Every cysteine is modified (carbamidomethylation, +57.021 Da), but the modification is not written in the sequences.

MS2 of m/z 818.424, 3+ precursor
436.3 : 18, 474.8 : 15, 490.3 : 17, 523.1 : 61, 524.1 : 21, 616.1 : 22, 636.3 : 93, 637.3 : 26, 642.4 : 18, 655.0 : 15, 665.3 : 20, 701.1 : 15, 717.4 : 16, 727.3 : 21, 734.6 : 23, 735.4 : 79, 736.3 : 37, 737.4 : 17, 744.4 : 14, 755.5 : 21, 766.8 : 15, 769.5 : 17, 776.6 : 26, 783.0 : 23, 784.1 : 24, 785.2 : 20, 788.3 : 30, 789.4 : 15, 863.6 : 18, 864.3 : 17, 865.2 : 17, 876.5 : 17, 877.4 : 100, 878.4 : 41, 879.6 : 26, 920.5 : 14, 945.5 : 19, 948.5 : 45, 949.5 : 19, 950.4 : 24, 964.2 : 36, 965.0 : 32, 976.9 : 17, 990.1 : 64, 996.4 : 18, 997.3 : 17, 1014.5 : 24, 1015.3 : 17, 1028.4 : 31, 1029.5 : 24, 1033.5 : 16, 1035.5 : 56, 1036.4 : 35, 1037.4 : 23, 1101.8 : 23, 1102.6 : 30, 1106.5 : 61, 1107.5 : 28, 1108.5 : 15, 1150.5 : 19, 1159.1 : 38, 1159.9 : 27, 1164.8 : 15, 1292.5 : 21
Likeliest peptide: K(+8.01)NFESLSEAFSVASAAAVLSHNR(+10.01)
Certainty: 99%
Close rivals: none
PTMs: a heavy SILAC label on K1 and a heavy SILAC label on R23
Chemical formula: C94[13C]12H167N25[15N]6O35
Explained intensity: 53%
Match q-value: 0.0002
Organism: Homo sapiens
Ion assignments: 436.3 (y3); 474.8 (y9 2+ or y14-H2O 3+); 523.1 (y4); 524.1 (y4 M+1); 636.3 (y5); 637.3 (y5 M+1); 665.3 (b12-H2O 2+); 727.3 (b6); 735.4 (y6); 736.3 (y6 M+1); 744.4 (b14-H2O 2+); 877.4 (y8); 878.4 (y8 M+1); 920.5 (y18 2+); 948.5 (y9); 949.5 (y9 M+1); 964.2 (y19 2+); 996.4 (b9-H2O); 1014.5 (b9); 1028.4 (y20 2+); 1035.5 (y10); 1036.4 (y10 M+1); 1106.5 (y11); 1107.5 (y11 M+1); 1159.1 (y22 2+)

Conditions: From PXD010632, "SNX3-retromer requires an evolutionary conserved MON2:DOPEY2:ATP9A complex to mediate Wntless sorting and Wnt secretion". Taxonomy: Homo sapiens. Recorded for this sample: strain: RPE-1; material: cell lysate; extract: GFP nanotrap immunoprecipitation; silac channels: GFP (light), GFP-SNX3 (medium), GFP-SNX12 (heavy). Digest: trypsin. Precursors were fragmented using CID; instrument: LTQ Orbitrap Velos. Expect fragment mass errors of up to 0.5 m/z.